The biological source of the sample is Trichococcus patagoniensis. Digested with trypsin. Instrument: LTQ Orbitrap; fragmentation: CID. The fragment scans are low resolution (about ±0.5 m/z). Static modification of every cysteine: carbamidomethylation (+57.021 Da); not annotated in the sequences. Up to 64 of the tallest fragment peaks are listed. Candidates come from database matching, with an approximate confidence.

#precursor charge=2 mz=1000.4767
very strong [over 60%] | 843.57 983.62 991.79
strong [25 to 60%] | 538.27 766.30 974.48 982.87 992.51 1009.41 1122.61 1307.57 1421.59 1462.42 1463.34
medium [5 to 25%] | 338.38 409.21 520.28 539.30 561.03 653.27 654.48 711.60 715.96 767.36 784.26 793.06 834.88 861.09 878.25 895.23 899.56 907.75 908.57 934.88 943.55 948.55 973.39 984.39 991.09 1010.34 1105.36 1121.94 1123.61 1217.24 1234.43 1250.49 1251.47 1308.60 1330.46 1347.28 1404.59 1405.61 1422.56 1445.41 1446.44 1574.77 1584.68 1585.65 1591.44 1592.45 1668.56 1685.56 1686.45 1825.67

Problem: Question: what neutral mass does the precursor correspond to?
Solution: 1998.939 Da, the result of (m/z minus 1.00728) times 2.

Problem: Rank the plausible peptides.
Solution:
#1 NAETYNGKLNELDEAYR | very high

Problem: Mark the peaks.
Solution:
mz,ion
409.21,y_3
520.28,y_4-H2O
538.27,y_4
539.30,y_4 iso1
653.27,y_5
711.60,y_12^2
766.30,y_6
767.36,y_6 iso1
793.06,y_13^2
843.57,y_14^2
878.25,b_8
895.23,y_7
907.75,y_15^2
943.55,y_16^2
973.39,b_9-H2O
991.79,prec-H2O^2
1009.41,y_8
1010.34,y_8 iso1
1122.61,y_9
1123.61,y_9 iso1
1234.43,b_11
1250.49,y_10
1251.47,y_10 iso1
1307.57,y_11
1308.60,y_11 iso1
1330.46,b_12-NH3
1404.59,y_12-NH3
1405.61,y_12-NH3 iso1
1421.59,y_12
1422.56,y_12 iso1
1574.77,b_14-NH3
1584.68,y_13
1585.65,y_13 iso1
1825.67,b_16

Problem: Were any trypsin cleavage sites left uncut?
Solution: 1 in total, after K8.

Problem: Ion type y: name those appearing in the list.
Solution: y3, y4, y5, y6, y7, y8, y9, y10, y11, y12, y13, y14, y15 and y16.